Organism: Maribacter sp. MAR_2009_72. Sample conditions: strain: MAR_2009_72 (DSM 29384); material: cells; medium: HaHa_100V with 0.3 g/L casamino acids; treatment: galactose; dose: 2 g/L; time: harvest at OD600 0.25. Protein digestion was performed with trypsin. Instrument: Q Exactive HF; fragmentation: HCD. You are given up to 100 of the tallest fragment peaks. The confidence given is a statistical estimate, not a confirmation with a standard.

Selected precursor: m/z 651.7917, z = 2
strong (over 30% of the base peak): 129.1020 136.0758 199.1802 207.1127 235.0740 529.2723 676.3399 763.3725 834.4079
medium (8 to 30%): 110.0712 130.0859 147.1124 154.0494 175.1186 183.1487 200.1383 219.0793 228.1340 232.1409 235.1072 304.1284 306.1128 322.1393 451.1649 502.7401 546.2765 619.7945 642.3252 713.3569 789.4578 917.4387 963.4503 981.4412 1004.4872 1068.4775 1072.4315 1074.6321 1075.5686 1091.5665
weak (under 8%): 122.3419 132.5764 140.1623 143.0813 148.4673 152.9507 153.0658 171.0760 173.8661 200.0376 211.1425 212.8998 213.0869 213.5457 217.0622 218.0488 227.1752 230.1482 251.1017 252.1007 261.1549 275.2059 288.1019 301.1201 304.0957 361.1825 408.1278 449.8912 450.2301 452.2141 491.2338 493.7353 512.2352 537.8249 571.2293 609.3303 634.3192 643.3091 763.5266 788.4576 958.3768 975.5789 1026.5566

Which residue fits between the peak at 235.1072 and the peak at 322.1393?
The interval measures 87.0321 and matches serine (S), residue mass 87.0320.

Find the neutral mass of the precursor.
It comes to 1301.569 Da, via (m/z − 1.00728) × 2.

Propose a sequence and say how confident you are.
AYSM[Oxidation]ASFPAEGR
Confidence in the match: very strong
Alternative assignments: nothing close

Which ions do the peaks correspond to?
{"529.2723": "y5", "763.3725": "y7", "834.4079": "y8", "207.1127": "a2", "676.3399": "y6", "235.0740": "internal SM[Oxidation]", "136.0758": "immonium Y", "232.1409": "y2", "235.1072": "b2", "1068.4775": "y10", "175.1186": "y1", "306.1128": "internal SM[Oxidation]A", "304.1284": "b3-H2O", "451.1649": "b4-H2O", "981.4412": "y9", "322.1393": "b3", "219.0793": "internal M[Oxidation]A", "619.7945": "p-CH4SO++", "288.1019": "internal SM[Oxidation]A-H2O", "361.1825": "y3", "217.0622": "internal SM[Oxidation]-H2O", "251.1017": "internal YS"}

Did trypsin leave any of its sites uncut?
None were missed.